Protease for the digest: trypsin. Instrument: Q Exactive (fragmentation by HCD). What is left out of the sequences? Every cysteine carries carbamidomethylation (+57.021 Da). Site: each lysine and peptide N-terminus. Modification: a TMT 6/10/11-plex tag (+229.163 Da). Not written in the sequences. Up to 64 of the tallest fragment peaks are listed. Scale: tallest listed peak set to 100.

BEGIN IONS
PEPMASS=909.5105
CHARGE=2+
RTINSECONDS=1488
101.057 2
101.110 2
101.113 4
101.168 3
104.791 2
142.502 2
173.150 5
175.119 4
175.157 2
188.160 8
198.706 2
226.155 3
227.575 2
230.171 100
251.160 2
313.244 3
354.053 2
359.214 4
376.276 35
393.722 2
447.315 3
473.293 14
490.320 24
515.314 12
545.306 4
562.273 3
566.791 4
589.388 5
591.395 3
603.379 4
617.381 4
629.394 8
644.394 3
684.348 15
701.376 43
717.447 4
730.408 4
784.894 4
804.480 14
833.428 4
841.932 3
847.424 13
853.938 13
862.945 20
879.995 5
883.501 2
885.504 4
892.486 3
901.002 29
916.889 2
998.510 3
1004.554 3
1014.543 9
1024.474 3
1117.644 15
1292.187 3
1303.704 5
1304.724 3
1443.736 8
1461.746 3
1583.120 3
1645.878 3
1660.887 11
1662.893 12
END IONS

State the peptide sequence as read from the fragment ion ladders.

The precursor at m/z 909.5105 with charge 2+ has a neutral mass of 1817.006 Da.

y series read C-terminus first; origin at water plus a proton (19.018):
y1 376.276: +357.258 = K(+229.16)
y2 490.320: +114.044 = N
y3 589.388: +99.068 = V
y4 717.447: +128.059 = Q
y5 804.480: +87.033 = S
y7 1004.554: +200.074 = a gap that fits A + E (order open)
y8 1117.644: +113.090 = L/I
y? 1303.704: +186.060 = a gap that fits W, or A + D, or E + G (order open)
Interval from the last y ion to the full peptide (MH+): 514.31 = a gap that fits E + R, or V + W, after taking off the terminal +229.16 (order open)

b ladder (N-terminus first), start = proton (1.007):
b1 359.214: +358.207 = E with the terminal +229.16
b2 515.314: +156.100 = R
b? 701.376: +186.062 = a gap that fits W, or A + D, or E + G (order open)
b? 885.504: +184.128 = a gap that fits A + L/I (order open)
b? 1014.543: +129.039 = E

From b 885.504, y 1004.554 and the neutral mass: 71.04 = A

Result: ER(186.062 Da)LAESQVNK, incomplete where a mass is shown. Each L may be isoleucine.

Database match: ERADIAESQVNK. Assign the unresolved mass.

Gap 186.062 -> AD (186.064)
Total: 1817.005 Da calculated, 1817.006 Da from the precursor.

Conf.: firm, 99%
Peak identities:
cleaved tag 230.171
b1 359.214
y1 376.276
y2-17 473.293
y2 490.320
b2 515.314
y3 589.388
b4-17 684.348
b4 701.376
y4 717.447
y11^2 730.408
y5 804.480
b6 885.504
parent-17^2 901.002
y7 1004.554
b7 1014.543
y8 1117.644
y10 1303.704